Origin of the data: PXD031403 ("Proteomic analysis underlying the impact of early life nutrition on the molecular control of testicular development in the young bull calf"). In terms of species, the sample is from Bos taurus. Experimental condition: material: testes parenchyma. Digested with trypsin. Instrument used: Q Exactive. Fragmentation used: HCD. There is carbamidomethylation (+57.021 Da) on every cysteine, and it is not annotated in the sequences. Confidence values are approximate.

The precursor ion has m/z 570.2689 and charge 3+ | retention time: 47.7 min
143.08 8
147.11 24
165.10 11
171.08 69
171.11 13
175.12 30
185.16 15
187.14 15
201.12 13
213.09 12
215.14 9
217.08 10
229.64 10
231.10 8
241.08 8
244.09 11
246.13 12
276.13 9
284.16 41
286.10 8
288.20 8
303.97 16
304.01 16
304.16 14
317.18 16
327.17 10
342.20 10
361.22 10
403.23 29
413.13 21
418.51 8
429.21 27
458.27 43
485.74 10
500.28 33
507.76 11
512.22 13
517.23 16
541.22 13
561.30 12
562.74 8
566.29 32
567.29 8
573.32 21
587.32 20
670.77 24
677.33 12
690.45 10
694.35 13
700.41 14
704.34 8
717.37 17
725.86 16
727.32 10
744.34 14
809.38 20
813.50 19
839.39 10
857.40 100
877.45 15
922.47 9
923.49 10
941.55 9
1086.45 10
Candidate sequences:
1. EESFTTHGTNFPVSR [0.90]
Modified residues: none; Calculated monoisotopic mass: 1707.7853 Da; Matched intensity: 16%; Backbone bonds with an ion: 6 of 14; Measured neutral mass: 1707.785 Da
Annotated peaks:
458.27: y4
175.12: y1
587.32: y5-H2O
725.86: y13^2+
877.45: y8
507.76: y9^2+
1086.45: b10-H2O
229.64: y4^2+
361.22: y3
241.08: b2-H2O
231.10: a2
Probably mixed in: FQSSHHPSDM(ox)TSLDQYVER/4 at m/z 570.76, with b2 276.13, y2 304.16, y3 403.23, y4 566.29, y5 694.35, y6 809.38, y7 922.47